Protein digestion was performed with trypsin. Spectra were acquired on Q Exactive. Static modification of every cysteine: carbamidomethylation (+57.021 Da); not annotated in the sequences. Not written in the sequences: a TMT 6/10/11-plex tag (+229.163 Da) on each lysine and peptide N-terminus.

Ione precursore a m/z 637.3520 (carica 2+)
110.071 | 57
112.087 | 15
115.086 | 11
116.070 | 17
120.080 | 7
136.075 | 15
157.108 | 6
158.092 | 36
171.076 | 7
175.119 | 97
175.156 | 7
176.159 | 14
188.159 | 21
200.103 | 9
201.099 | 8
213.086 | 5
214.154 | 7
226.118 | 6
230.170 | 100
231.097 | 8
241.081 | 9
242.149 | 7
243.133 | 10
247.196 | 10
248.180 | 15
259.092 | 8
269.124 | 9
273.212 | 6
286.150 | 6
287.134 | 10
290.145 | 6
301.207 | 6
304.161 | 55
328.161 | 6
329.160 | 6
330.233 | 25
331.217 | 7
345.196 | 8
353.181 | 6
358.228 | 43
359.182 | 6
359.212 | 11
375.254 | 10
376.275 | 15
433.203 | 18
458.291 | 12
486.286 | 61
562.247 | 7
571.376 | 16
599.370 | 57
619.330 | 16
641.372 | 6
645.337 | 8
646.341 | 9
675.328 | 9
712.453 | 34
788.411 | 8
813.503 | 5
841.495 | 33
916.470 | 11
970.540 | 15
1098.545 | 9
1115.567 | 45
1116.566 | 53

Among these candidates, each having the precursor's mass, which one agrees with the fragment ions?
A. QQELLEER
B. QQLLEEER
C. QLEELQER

Answer: B
b and y ions matched: 9 for A, 13 for B and 5 for C.

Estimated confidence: 0.99
Fragment annotation: {"175.119": "y1+", "304.161": "y2+", "433.203": "y3+", "562.247": "y4+", "675.328": "y5+", "788.411": "y6+", "916.470": "y7+", "358.228": "b1+", "486.286": "b2+", "599.370": "b3+", "712.453": "b4+", "841.495": "b5+", "970.540": "b6+", "157.108": "y1-H2O+", "158.092": "y1-NH3+", "286.150": "y2-H2O+", "287.134": "y2-NH3+", "329.160": "y5-H2O++", "330.233": "a1+", "458.291": "a2+", "571.376": "a3+", "813.503": "a5+", "214.154": "internal QL-CO", "231.097": "internal EE-CO", "241.081": "internal EE-H2O", "242.149": "internal QL", "243.133": "internal LE", "259.092": "internal EE", "112.087": "imm(R-NH3)", "230.170": "cleaved tag"}